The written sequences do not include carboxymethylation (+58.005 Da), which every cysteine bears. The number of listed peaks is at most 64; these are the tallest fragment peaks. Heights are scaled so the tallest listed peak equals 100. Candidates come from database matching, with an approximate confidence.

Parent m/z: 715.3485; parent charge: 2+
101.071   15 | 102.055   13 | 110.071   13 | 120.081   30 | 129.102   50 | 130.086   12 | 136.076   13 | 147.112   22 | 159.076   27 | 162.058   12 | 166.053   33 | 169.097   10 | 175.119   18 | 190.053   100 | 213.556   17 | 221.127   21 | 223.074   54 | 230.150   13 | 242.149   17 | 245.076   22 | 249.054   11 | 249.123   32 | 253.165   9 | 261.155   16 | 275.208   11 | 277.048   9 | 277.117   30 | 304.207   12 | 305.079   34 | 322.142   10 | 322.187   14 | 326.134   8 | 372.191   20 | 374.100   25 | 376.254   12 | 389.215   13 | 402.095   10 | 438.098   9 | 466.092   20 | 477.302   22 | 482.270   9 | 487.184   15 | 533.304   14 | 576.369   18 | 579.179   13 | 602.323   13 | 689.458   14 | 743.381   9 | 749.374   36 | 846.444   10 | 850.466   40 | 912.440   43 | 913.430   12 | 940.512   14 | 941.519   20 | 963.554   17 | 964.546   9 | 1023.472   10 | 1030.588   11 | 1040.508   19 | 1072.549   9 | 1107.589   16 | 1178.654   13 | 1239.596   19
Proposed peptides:
1) EFLQYSEGTLSR	firm
PTMs: none
Chemical formula: C63H96N16O22
Intensity explained: 25%
Order not shown by the fragments: E1-F2, S6-E7, G8-S11
Labelled peaks: y1 (175.119), y5 (533.304), y7 (749.374), y8 (912.440), y9 (1040.508), b2 (277.117), y9-NH3 (1023.472), b3-H2O (372.191), a1 (102.055), a2 (249.123), internal FLQ (389.215), imm Q (101.071), imm F (120.081), imm Y (136.076)

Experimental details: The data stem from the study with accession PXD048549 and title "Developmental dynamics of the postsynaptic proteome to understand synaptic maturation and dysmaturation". Species listed for the study: Callithrix jacchus and Mus musculus. Sample details: health: normal; time: adult; extract: postsynaptic density fraction. Proteins were cut into peptides with trypsin. Mass spectrometer Q Exactive HF-X, fragmentation HCD.